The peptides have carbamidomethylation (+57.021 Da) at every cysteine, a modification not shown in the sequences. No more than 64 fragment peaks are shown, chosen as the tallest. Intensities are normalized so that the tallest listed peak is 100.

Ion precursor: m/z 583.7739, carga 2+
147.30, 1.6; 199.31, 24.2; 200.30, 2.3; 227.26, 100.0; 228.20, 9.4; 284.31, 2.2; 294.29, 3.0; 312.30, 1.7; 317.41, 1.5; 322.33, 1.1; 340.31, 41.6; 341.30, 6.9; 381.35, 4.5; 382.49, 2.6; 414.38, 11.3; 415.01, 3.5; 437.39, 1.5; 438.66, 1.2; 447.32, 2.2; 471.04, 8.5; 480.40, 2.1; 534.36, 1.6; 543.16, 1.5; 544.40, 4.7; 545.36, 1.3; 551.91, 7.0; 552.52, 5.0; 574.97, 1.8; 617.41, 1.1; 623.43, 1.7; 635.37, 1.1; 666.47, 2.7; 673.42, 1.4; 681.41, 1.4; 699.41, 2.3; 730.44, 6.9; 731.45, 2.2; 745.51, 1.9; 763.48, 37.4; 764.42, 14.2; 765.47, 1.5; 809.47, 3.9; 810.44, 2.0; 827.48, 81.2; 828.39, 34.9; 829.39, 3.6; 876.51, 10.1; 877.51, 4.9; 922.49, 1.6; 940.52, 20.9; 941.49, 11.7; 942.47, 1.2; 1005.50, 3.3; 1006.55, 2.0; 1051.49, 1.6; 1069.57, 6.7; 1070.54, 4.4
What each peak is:
ion	m/z
y(2) +M[Oxidation]K	294.29
y(3) +S	381.35
y(4) +Y	544.40
y(6) +GE	730.44
y(7) +P	827.48
y(7)²⁺	414.38
y(8) +L	940.52
y(8)²⁺	471.04
y(9) +E	1069.57
b(2) +PE	227.26
b(3) +L	340.31
b(6) +PGE	623.43
y(7)-H2O	809.47
a(2)	199.31
y(4) 13C	545.36
y(6) 13C	731.45
y(7) 13C	828.39
y(8) 13C	941.49
y(9) 13C	1070.54
Proposed sequence: PELPGEYSM[Oxidation]K (confidence 99%)
Elemental formula: C51H79N11O18S
Cleavages seen: 7 of 9
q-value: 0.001
Residues whose order the peaks leave open: G5-E6, M9-K10

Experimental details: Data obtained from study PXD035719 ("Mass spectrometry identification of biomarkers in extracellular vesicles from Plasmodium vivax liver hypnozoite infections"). Sample details: material: plasma extracellular vesicles. Digestion of the proteins employed trypsin. The fragmentation method was HCD, and the measurements were made on Orbitrap Fusion Lumos. Fragment masses are of low resolution, good to about 0.5 m/z.